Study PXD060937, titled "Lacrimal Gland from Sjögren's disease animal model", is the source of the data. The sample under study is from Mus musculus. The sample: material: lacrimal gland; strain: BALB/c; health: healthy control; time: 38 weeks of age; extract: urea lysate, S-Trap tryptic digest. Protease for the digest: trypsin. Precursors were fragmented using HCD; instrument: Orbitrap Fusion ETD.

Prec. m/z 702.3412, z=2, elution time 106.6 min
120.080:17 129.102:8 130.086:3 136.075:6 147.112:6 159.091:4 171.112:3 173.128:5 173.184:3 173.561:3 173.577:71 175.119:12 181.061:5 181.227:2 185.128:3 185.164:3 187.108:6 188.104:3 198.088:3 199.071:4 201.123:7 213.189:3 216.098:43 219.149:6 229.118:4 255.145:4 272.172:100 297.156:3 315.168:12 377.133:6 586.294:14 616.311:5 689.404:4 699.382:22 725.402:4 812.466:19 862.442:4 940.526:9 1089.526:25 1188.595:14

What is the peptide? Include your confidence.
SQVC[Methylthio]QILAQDPR [secure]

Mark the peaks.
175.119 -> y1; 185.128 -> internal-LA; 188.104 -> a2; 198.088 -> b2-H2O; 199.071 -> b2-NH3; 216.098 -> b2; 255.145 -> y2-NH3; 272.172 -> y2; 297.156 -> b3-H2O; 315.168 -> b3; 377.133 -> internal-QVC[Methylthio]; 586.294 -> y5; 699.382 -> y6; 812.466 -> y7; 940.526 -> y8; 1089.526 -> y9; 1188.595 -> y10

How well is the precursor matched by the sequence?
Theoretical m/z = 702.3421, thus error = -1.3 ppm.

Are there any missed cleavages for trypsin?
No site was missed.

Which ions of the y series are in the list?
y1, y2, y5, y6, y7, y8, y9 and y10.